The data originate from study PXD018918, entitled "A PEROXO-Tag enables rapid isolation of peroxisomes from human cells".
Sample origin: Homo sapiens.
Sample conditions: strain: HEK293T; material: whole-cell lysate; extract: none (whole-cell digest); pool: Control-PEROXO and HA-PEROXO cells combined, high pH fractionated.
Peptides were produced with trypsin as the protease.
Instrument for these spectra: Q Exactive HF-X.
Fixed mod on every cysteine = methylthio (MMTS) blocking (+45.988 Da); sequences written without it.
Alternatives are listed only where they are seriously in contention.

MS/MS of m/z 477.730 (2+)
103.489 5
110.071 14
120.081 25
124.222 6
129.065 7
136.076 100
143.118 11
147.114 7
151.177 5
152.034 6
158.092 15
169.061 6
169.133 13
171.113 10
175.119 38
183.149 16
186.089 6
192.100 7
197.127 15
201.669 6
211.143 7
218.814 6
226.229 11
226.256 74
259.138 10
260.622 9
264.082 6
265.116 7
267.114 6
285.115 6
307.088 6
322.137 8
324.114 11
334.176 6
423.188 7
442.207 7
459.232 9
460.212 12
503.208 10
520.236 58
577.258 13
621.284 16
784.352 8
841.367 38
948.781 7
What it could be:
1. LGYTPVCR: 0.99
Mods: only the fixed ones
Calculated monoisotopic mass: 953.4463 Da
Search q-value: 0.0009
Taxon: Homo sapiens
Residues whose order the peaks leave open: none
Marked peaks:
103.489 5 unassigned
110.071 14 unassigned
120.081 25 unassigned
124.222 6 unassigned
129.065 7 unassigned
136.076 100 imm. Y
143.118 11 a2
147.114 7 unassigned
151.177 5 unassigned
152.034 6 unassigned
158.092 15 y1-NH3
169.061 6 unassigned
169.133 13 internal PV-CO
171.113 10 b2
175.119 38 y1
183.149 16 unassigned
186.089 6 unassigned
192.100 7 unassigned
197.127 15 internal PV
201.669 6 unassigned
211.143 7 unassigned
218.814 6 unassigned
226.229 11 unassigned
226.256 74 unassigned
259.138 10 unassigned
260.622 9 y4^2
264.082 6 unassigned
265.116 7 internal YT
267.114 6 unassigned
285.115 6 unassigned
307.088 6 y2-NH3
322.137 8 internal GYT
324.114 11 y2
334.176 6 b3
423.188 7 y3
442.207 7 unassigned
459.232 9 unassigned
460.212 12 unassigned
503.208 10 y4-NH3
520.236 58 y4
577.258 13 unassigned
621.284 16 y5
784.352 8 y6
841.367 38 y7
948.781 7 unassigned